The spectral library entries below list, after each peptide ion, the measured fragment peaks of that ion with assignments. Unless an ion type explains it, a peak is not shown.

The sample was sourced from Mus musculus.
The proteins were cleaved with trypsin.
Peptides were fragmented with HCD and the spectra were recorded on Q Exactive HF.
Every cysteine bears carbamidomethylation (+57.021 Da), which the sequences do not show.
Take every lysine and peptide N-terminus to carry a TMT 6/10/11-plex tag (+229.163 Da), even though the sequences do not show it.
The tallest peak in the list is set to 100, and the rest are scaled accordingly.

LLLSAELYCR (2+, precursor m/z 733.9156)
    133.043 / 4% Imm-C(cam)
    136.076 / 31% Imm-Y
    158.092 / 8% y1-NH3
    175.119 / 31% y1
    230.170 / 100% cleaved tag
    288.119 / 10% int(SAE)
    315.259 / 22% a1
    318.123 / 21% y2-NH3
    335.150 / 7% y2
    343.254 / 33% b1
    456.338 / 9% b2
    481.187 / 8% y3-NH3
    569.422 / 11% b3
    611.297 / 10% y4
    656.455 / 9% b4
    727.493 / 6% b5
    856.533 / 27% b6
    898.408 / 7% y7
    1011.491 / 7% y8
Conf.: 99%

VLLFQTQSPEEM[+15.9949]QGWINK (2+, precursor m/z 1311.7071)
    120.081 / 5% Imm-F
    159.092 / 4% Imm-W
    227.103 / 3% int(PE)
    230.170 / 100% cleaved tag
    301.243 / 38% a1
    329.238 / 69% b1
    356.145 / 4% int(PEE)
    376.275 / 24% y1
    442.322 / 62% b2
    490.318 / 35% y2
    527.412 / 4% a3
    555.407 / 61% b3
    603.402 / 16% y3
    674.481 / 6% a4
    702.475 / 24% b4
    789.485 / 3% y4
    802.538 / 3% a5
    830.535 / 20% b5
    846.502 / 14% y5
    931.579 / 5% b6
    1146.674 / 4% b8
Conf.: 99%

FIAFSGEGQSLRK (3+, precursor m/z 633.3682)
    120.081 / 44% Imm-F
    159.077 / 2% int(GE-CO)
    185.129 / 2% int(IA)
    186.088 / 6% int(GQ)
    187.072 / 7% int(GE)
    191.118 / 9% int(AF-CO)
    219.113 / 7% int(AF)
    230.170 / 100% cleaved tag
    332.197 / 3% int(IAF)
    349.243 / 16% a1
    376.275 / 28% y1
    377.238 / 42% b1
    459.293 / 2% y6 2+
    462.327 / 6% a2
    490.322 / 23% b2
    515.350 / 11% y2-NH3
    532.378 / 2% y2
    561.360 / 33% b3
    628.436 / 7% y3-NH3
    669.374 / 2% y10 2+
    704.892 / 3% y11 2+
    708.428 / 12% b4
    715.467 / 14% y4-NH3
    761.435 / 2% y12 2+
    795.461 / 8% b5
    852.483 / 4% b6
    900.544 / 2% y6-NH3
    917.575 / 6% y6
    981.526 / 3% b7
    1173.646 / 2% y9-NH3
    1190.670 / 9% y9
    1337.734 / 7% y10
    1391.743 / 2% y11-NH3
    1408.775 / 8% y11
Conf.: 99%

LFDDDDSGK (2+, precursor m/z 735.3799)
    120.081 / 5% Imm-F
    230.170 / 100% cleaved tag
    315.259 / 19% a1
    343.254 / 21% b1
    376.276 / 10% y1
    433.298 / 7% y2
    462.328 / 3% a2
    490.322 / 7% b2
    520.329 / 21% y3
    605.350 / 11% b3
    635.357 / 11% y4
    720.376 / 8% b4
    750.382 / 7% y5
    835.405 / 9% b5
    865.410 / 5% y6
    950.428 / 11% b6
    980.439 / 5% y7
    1094.482 / 1% b8
    1127.504 / 6% y8
Conf.: 99%

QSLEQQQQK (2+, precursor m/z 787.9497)
    173.129 / 1% int(SL-CO)
    201.124 / 2% int(SL)
    230.171 / 100% cleaved tag
    240.098 / 7% int(EQ-H2O)
    257.125 / 6% int(QQ)
    258.109 / 4% int(EQ)
    330.233 / 19% a1
    358.228 / 29% b1
    376.275 / 24% y1
    385.183 / 3% int(QQQ)
    417.266 / 7% a2
    427.251 / 3% b2-H2O
    445.261 / 25% b2
    458.224 / 1% int(SLEQ)
    487.308 / 3% y2-NH3
    504.334 / 15% y2
    530.350 / 8% a3
    540.335 / 4% b3-H2O
    558.345 / 16% b3
    614.383 / 3% y3-H2O
    615.367 / 6% y3-NH3
    632.394 / 15% y3
    659.393 / 7% a4
    687.388 / 24% b4
    742.440 / 1% y4-H2O
    743.424 / 6% y4-NH3
    760.452 / 8% y4
    779.435 / 1% precursor-NH3 2+
    815.447 / 15% b5
    871.485 / 3% y5-NH3
    888.511 / 6% y5
    915.509 / 4% a6
    943.505 / 11% b6
    999.544 / 1% y6-H2O
    1017.553 / 7% y6
    1054.537 / 1% b7-NH3
    1071.564 / 7% b7
    1130.635 / 1% y7
    1199.621 / 3% b8
    1217.675 / 7% y8
Conf.: 99%